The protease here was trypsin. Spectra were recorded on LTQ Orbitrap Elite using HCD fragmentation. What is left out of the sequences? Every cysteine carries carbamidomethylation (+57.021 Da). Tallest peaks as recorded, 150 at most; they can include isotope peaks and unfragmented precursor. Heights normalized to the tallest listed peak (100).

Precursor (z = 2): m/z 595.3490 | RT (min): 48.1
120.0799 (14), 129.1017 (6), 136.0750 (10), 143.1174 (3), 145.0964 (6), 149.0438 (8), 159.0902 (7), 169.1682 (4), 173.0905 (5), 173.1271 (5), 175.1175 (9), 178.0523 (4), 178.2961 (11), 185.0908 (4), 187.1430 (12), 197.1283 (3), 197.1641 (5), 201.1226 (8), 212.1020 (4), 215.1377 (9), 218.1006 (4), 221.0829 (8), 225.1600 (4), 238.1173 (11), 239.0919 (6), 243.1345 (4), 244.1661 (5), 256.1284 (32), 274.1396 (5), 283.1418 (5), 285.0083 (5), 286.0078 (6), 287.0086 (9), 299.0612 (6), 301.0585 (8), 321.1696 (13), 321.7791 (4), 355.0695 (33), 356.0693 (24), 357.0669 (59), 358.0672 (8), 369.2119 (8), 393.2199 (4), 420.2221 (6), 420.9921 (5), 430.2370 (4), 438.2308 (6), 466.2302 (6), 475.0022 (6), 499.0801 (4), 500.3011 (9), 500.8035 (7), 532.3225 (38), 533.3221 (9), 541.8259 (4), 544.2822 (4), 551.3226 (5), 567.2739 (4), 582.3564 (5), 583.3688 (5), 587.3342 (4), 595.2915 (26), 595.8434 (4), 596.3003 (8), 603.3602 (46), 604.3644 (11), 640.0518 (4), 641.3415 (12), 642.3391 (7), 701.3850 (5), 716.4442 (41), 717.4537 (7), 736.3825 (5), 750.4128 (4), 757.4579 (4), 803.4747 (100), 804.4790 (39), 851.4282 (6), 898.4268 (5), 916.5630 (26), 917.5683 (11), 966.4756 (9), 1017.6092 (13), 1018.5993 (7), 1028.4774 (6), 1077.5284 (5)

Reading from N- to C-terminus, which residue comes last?
R, arginine.

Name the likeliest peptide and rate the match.
ATTLSLAPLFR, confident

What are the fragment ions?
- Imm-F, 120.0799
- a2, 145.0964
- b2, 173.0905
- internal-LS-CO, 173.1271
- y1, 175.1175
- internal-TL-CO, 187.1430
- internal-TL-H2O, 197.1283
- internal-LS, 201.1226
- internal-TL, 215.1377
- b3-H2O, 256.1284
- b3, 274.1396
- b4-H2O, 369.2119
- y9-H2O(2+), 500.3011
- y9-H2O(2+)+i, 500.8035
- y4, 532.3225
- y4+i, 533.3221
- y10-NH3(2+), 551.3226
- b6, 587.3342
- y5, 603.3602
- y5+i, 604.3644
- y6, 716.4442
- y6+i, 717.4537
- y7, 803.4747
- y7+i, 804.4790
- y8, 916.5630
- y8+i, 917.5683
- y9, 1017.6092

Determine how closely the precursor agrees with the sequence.
Error in ppm: -2.7 (calculated m/z 595.3506).

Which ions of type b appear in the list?
b2, b3 and b6.

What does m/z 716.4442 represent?
The peak at m/z 716.4442 comes from y6, that is, the last 6 residues (LAPLFR), charge 1+.